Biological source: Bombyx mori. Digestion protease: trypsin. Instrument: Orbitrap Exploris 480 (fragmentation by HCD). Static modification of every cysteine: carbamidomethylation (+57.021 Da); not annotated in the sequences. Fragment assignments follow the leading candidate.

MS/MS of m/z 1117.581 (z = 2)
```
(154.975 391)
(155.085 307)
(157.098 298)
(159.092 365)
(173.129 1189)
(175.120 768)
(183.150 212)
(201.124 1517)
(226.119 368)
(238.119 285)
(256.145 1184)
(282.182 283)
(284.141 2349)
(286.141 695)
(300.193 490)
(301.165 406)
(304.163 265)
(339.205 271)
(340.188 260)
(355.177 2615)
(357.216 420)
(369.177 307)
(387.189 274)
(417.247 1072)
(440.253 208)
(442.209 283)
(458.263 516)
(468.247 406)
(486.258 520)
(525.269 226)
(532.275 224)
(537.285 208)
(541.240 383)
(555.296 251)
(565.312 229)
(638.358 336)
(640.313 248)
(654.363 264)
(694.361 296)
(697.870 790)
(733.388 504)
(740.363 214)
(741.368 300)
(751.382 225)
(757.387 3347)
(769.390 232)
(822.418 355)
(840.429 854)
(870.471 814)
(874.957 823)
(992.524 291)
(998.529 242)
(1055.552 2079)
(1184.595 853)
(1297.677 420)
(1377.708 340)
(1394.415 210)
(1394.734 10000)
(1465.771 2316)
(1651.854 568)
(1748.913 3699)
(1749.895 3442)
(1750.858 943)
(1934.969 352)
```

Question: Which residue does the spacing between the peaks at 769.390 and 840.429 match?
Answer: Delta = 71.039; match: alanine (A) (residue mass 71.037).

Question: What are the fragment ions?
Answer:
- 175.12: y1 +R
- 304.16: y2 +E
- 417.25: y3 +L
- 532.28: y4 +D
- 757.39: y6 +PQ
- 870.47: y7 +L
- 998.53: y8 +Q
- 1055.55: y9 +G
- 1184.60: y10 +E
- 1297.68: y11 +L
- 1394.73: y12 +P
- 697.87: y12++
- 1465.77: y13 +A
- 733.39: y13++
- 1651.85: y14 +W
- 1748.91: y15 +P
- 874.96: y15++
- 1934.97: y17 +GE
- 201.12: b2 +SL
- 300.19: b3 +V
- 357.22: b4 +G
- 486.26: b5 +E
- 769.39: b7 +PW
- 840.43: b8 +A
- 740.36: y6-NH3
- 1377.71: y12-NH3
- 282.18: b3-H2O
- 339.21: b4-H2O
- 468.25: b5-H2O
- 751.38: b7-H2O
- 822.42: b8-H2O
- 173.13: a2
- 458.26: a5
- 157.10: VG internal
- 226.12: PQ internal
- 256.15: PW-CO internal
- 284.14: PW internal
- 286.14: VGE internal
- 340.19: PLE internal
- 355.18: PWA internal
- 525.27: PLEGQ internal
- 565.31: PWAPL internal
- 638.36: PLEGQL internal
- 694.36: PWAPLE internal
- 159.09: immonium W

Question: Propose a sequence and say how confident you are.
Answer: SLVGEPWAPLEGQLPQDLER (99%)

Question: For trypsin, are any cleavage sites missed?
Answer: Missed sites: 0.